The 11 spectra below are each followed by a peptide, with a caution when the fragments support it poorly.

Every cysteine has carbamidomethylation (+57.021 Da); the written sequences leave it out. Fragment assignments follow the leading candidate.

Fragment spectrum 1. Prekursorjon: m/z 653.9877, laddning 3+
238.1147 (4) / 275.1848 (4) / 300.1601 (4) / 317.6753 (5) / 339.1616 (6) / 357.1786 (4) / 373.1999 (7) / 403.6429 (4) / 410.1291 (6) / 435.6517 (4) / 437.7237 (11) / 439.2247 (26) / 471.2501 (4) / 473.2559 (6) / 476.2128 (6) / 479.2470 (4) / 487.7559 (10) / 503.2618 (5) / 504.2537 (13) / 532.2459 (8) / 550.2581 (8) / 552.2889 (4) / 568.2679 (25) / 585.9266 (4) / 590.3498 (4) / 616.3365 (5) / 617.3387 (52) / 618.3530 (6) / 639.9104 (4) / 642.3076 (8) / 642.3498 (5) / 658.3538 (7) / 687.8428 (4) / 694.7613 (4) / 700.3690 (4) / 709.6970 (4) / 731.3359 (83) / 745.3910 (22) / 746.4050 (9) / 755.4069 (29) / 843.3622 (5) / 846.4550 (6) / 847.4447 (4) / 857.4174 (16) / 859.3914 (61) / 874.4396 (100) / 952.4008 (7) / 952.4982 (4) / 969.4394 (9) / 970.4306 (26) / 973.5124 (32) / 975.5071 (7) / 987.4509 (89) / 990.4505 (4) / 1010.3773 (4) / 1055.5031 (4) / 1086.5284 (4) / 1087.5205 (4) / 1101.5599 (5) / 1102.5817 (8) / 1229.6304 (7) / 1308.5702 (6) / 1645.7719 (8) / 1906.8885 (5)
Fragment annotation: y3 = 439.2247, y4 = 568.2679, y5 = 731.3359, y6 = 859.3914, y7 = 987.4509, y8 = 1086.5284, b4 = 504.2537, b5 = 617.3387, b6 = 745.3910, b6^2 = 373.1999, b7 = 874.4396, b7^2 = 437.7237, b8 = 973.5124, b9 = 1101.5599, b10 = 1229.6304, y4-H2O = 550.2581, y7-H2O = 969.4394, y7-NH3 = 970.4306, b7-NH3 = 857.4174, b11-H2O^2 = 687.8428, int QEV = 357.1786
Proposed peptide: SRPYLQEVQQYETYR
Match confidence: firm

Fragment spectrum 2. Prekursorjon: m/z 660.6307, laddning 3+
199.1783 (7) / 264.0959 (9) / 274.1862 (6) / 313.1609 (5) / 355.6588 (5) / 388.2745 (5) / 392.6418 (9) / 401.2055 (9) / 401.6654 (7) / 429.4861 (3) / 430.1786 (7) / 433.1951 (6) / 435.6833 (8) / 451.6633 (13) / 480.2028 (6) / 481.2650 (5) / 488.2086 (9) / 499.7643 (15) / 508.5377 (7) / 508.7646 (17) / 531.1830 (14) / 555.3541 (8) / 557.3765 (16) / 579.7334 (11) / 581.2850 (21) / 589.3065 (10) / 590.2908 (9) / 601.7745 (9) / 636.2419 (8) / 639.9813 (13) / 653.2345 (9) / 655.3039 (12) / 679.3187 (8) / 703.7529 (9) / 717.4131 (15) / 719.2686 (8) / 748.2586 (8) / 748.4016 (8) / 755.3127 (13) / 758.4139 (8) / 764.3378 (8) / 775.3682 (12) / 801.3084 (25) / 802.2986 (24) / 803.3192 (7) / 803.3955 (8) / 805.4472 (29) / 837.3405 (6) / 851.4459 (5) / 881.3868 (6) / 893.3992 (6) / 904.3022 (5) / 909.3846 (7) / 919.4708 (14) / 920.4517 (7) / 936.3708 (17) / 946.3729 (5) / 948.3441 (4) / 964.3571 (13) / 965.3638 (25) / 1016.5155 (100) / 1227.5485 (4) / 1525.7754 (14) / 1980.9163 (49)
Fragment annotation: y2 = 274.1862, y5 = 557.3765, y6 = 717.4131, y8 = 919.4708, y9 = 1016.5155, y9^2 = 508.7646, y10^2 = 590.2908, b7 = 801.3084, b8 = 964.3571, y9-H2O^2 = 499.7643, y10-H2O^2 = 581.2850, b7-NH3^2 = 392.6418, b8-H2O = 946.3729, b12-NH3^2 = 703.7529, a8 = 936.3708, int PDSCA = 531.1830
Proposed peptide: MAHAM[Oxidation]NEYPDSCAVLVR
Match confidence: tentative
Also possible: M[Oxidation]AHAMNEYPDSCAVLVR (speculative)
The fragments leave the site open.

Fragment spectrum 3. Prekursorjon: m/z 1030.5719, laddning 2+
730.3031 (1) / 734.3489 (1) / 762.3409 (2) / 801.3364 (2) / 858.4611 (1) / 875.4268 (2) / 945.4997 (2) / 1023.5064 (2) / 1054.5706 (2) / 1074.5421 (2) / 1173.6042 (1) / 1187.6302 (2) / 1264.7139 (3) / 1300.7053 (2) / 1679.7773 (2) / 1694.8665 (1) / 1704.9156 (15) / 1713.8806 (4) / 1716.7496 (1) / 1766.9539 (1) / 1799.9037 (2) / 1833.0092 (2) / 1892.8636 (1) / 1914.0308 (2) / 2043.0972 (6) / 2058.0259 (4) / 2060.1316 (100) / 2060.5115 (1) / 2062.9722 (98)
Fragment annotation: y14 = 1704.9156, y15 = 1833.0092, b15 = 1766.9539, b16 = 1914.0308, p = 2060.1316
Proposed peptide: NLKPPTHLFLTNYNLFK
Match confidence: good

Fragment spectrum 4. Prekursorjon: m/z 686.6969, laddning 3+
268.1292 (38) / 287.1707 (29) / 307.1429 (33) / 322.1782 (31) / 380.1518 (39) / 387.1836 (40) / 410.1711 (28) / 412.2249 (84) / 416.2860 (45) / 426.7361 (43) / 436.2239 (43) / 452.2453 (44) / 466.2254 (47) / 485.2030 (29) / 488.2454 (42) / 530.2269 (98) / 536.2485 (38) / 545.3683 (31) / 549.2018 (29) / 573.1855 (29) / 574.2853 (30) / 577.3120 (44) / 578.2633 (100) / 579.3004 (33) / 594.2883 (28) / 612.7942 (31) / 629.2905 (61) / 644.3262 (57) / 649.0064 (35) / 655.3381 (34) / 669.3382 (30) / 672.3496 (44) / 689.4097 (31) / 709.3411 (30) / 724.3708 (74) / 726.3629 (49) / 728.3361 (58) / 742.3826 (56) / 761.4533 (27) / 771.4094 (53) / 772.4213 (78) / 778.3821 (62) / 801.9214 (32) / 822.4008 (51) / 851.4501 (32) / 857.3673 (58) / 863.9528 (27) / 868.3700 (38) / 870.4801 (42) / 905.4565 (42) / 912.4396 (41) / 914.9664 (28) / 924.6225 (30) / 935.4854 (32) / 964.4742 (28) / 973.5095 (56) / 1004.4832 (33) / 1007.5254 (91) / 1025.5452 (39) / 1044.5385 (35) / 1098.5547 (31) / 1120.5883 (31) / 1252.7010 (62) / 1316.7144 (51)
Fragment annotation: y3 = 412.2249, y5 = 672.3496, y6 = 771.4094, y9 = 1120.5883, y11 = 1316.7144, y14^2 = 851.4501, y17^3 = 649.0064, b7 = 742.3826, b10 = 1025.5452, y7-CH4SO = 870.4801, y11-CH4SO = 1252.7010, y16-NH3^2 = 914.9664, y17-NH3^2 = 964.4742, b6-H2O = 577.3120, b7-H2O = 724.3708, b10-H2O = 1007.5254
Proposed peptide: IVGSTHFPVSVYVM[Oxidation]LHQK
Match confidence: good

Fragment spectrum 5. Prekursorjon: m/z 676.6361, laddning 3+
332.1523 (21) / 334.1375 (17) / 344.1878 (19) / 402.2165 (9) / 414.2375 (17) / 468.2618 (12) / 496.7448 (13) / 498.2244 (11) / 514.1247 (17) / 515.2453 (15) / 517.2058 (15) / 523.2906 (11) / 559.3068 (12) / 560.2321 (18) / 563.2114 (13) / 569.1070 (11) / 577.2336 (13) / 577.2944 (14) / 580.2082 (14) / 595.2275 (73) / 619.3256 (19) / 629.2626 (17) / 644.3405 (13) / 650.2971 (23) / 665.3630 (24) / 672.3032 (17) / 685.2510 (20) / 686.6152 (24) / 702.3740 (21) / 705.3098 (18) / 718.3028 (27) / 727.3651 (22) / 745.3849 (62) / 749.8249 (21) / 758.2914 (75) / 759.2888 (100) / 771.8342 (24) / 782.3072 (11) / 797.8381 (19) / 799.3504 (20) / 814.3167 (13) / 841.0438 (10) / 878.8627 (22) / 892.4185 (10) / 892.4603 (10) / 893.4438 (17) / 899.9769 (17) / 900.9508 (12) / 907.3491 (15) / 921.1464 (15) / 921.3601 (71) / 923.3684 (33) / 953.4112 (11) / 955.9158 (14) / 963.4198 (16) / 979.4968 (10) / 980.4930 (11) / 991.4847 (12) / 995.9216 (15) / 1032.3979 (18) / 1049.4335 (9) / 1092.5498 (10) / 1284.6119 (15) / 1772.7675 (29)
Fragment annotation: y4 = 595.2275, y5 = 758.2914, y6 = 921.3601, y7 = 1049.4335, b5 = 644.3405, b6 = 745.3849, b7 = 892.4603, b8 = 979.4968, y4-H2O = 577.2336, y7-NH3 = 1032.3979, b6-H2O = 727.3651, a3 = 402.2165, b8+i = 980.4930
Proposed peptide: KWDTLTFSQYYEMCR
Match confidence: firm

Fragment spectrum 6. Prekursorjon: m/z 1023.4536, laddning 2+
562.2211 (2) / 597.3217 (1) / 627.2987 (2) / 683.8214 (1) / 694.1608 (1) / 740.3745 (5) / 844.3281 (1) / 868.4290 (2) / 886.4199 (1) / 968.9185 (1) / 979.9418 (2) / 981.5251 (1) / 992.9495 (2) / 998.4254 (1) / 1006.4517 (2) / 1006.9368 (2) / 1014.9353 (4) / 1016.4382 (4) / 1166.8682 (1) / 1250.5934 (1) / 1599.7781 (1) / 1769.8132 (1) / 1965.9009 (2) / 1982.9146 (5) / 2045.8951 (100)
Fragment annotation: y5 = 627.2987, y6 = 740.3745, y7 = 868.4290, y8 = 981.5251, y15 = 1769.8132, b5 = 562.2211, p-NH3^2 = 1014.9353, p = 2045.8951
Proposed peptide: M[Oxidation]EGDLNEMEIQLNHSNR
Match confidence: good

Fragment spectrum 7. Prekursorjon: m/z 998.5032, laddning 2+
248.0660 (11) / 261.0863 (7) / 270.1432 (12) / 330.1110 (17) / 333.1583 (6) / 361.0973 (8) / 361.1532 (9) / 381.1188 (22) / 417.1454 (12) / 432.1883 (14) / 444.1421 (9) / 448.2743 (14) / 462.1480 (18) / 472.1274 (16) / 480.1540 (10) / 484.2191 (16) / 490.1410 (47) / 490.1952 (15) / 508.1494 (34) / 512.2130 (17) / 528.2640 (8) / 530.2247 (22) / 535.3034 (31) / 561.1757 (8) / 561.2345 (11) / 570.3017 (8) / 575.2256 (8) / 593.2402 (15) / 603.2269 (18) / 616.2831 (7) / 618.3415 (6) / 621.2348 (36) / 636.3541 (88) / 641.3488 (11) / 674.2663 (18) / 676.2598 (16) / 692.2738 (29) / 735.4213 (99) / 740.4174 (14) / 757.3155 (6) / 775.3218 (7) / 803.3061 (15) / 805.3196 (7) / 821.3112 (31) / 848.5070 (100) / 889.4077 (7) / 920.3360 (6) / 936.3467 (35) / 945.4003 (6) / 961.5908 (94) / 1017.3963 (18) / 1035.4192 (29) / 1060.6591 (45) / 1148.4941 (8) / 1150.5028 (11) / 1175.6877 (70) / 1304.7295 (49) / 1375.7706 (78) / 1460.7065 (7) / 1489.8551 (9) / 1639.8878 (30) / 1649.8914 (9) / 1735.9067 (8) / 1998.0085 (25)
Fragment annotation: y4 = 448.2743, y5 = 535.3034, y6 = 636.3541, y7 = 735.4213, y8 = 848.5070, y9 = 961.5908, y10 = 1060.6591, y11 = 1175.6877, y12 = 1304.7295, y13 = 1375.7706, y16 = 1735.9067, b2 = 261.0863, b4 = 508.1494, b5 = 621.2348, b6 = 692.2738, b7 = 821.3112, b8 = 936.3467, b9 = 1035.4192, b10 = 1148.4941, y6-H2O = 618.3415, b3-H2O = 330.1110, b4-H2O = 490.1410, b5-H2O = 603.2269, b6-H2O = 674.2663, b7-H2O = 803.3061, b9-H2O = 1017.3963, a4 = 480.1540, a5 = 593.2402, int SCI = 361.1532, int SCIA = 432.1883
Proposed peptide: EMSCIAEDVIIVTSSLTK
Match confidence: firm

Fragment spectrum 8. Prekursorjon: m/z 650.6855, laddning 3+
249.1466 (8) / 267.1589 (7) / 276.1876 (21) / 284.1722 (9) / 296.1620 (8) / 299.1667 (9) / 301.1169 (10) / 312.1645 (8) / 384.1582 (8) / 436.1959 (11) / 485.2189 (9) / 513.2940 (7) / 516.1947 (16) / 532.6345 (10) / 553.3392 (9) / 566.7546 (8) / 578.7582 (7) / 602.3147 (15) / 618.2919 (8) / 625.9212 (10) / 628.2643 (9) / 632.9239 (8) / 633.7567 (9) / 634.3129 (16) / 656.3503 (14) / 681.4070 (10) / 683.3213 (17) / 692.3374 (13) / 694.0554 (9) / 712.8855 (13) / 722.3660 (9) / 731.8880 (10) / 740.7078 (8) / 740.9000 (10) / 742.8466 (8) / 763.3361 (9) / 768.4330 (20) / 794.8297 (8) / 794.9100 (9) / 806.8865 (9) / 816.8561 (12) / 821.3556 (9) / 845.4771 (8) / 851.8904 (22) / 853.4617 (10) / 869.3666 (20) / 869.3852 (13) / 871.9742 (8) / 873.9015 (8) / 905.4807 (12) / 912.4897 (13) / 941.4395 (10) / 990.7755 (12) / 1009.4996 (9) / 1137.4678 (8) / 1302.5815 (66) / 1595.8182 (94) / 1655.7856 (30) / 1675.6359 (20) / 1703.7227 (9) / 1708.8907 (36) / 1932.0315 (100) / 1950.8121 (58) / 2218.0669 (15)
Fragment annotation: y2 = 284.1722, y5 = 553.3392, y6 = 681.4070, y7 = 768.4330, y8 = 905.4807, y13^2 = 740.9000, y14 = 1595.8182, y15 = 1708.8907, y13-H2O^2 = 731.8880
Proposed peptide: QLIDGLEYLHSQGIVHK
Match confidence: firm

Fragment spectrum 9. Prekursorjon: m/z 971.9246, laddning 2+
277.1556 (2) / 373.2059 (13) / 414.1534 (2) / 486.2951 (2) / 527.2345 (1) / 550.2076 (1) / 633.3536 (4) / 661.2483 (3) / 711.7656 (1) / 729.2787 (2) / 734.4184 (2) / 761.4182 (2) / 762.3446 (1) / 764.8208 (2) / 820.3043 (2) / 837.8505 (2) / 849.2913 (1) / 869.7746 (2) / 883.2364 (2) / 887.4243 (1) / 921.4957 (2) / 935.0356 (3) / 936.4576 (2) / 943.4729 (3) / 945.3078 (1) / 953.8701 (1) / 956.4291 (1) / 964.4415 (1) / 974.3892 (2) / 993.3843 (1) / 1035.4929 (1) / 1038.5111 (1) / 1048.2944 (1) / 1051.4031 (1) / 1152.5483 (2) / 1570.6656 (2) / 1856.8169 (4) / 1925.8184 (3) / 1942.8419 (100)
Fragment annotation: y3 = 373.2059, y4 = 486.2951, y5 = 633.3536, y6 = 761.4182, y8 = 1035.4929, b12^2 = 729.2787, b13 = 1570.6656, p = 1942.8419
Proposed peptide: SPSSTCCKNCQFLPEK
Match confidence: good

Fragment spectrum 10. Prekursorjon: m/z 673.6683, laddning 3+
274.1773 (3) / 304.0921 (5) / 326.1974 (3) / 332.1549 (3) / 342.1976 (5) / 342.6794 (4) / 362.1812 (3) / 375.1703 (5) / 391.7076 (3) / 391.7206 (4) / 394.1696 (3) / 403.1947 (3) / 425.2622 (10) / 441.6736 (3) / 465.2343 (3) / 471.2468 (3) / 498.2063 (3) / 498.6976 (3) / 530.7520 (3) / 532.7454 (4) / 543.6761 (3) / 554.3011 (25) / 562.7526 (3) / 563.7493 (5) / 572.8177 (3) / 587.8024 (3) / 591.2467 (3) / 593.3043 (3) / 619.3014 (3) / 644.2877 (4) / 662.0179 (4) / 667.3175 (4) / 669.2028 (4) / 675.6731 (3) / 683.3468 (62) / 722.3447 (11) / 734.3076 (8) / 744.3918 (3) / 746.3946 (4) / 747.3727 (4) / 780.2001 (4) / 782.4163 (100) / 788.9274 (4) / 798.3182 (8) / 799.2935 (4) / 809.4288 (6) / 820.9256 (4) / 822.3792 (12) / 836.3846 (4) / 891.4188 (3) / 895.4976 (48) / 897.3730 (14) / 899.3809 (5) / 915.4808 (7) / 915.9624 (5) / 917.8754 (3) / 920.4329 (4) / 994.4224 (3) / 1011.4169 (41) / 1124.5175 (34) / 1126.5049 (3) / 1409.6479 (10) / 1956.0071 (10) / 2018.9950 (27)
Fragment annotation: y3 = 425.2622, y4 = 554.3011, y5 = 683.3468, y6 = 782.4163, y6^2 = 391.7076, y7 = 895.4976, y12^2 = 744.3918, y15^2 = 915.4808, b2 = 304.0921, b6 = 798.3182, b7 = 897.3730, b8 = 1011.4169, b9 = 1124.5175, b9^2 = 562.7526, b10^2 = 619.3014, b6-CH4SO = 734.3076, a3 = 375.1703, p = 2018.9950, int LVEE = 471.2468
Proposed peptide: [Acetyl]-M[Oxidation]NVEHEVNLLVEEIHR
Match confidence: firm

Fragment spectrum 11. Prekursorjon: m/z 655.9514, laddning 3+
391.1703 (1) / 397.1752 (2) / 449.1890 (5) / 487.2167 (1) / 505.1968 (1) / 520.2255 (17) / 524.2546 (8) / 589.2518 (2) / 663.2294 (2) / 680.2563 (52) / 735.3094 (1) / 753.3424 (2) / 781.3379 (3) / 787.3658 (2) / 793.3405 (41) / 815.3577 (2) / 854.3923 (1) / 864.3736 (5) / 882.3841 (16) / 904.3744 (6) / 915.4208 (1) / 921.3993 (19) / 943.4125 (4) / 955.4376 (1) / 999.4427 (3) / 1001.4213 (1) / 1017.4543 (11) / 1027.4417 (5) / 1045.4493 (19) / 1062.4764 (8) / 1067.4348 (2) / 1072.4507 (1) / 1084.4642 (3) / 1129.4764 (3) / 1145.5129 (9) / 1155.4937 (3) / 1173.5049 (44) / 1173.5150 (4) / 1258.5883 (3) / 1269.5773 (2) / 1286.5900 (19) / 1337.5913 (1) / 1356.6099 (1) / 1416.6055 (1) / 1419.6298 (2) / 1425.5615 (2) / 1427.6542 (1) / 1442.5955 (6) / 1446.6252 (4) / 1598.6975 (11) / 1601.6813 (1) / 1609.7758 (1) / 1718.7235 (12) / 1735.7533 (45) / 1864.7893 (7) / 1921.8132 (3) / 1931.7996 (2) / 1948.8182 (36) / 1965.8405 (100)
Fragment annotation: y3 = 449.1890, y4 = 520.2255, y5 = 680.2563, y6 = 793.3405, y6^2 = 397.1752, y7 = 921.3993, y8 = 1084.4642, y11 = 1442.5955, y12 = 1598.6975, y13 = 1735.7533, y14 = 1864.7893, b4 = 524.2546, b6 = 781.3379, b6^2 = 391.1703, b7 = 882.3841, b8 = 1045.4493, b9 = 1173.5150, b10 = 1286.5900, b11 = 1446.6252, y5-NH3 = 663.2294, y7-NH3 = 904.3744, y8-NH3 = 1067.4348, y11-NH3 = 1425.5615, y13-NH3 = 1718.7235, b7-H2O = 864.3736, b8-H2O = 1027.4417, b9-H2O = 1155.4937, b10-NH3 = 1269.5773, a6 = 753.3424, a7 = 854.3923, a8 = 1017.4543, a9 = 1145.5129, a10 = 1258.5883, p = 1965.8405
Proposed peptide: TEHRPCTYQLCACNR
Match confidence: firm

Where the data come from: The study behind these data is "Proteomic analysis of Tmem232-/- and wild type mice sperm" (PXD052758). The analysed material came from Mus musculus. The enzyme used for digestion was trypsin. MS used: timsTOF Pro. Peaks come from MaxQuant's processed lists, in which most multiply charged fragments are given as 1+.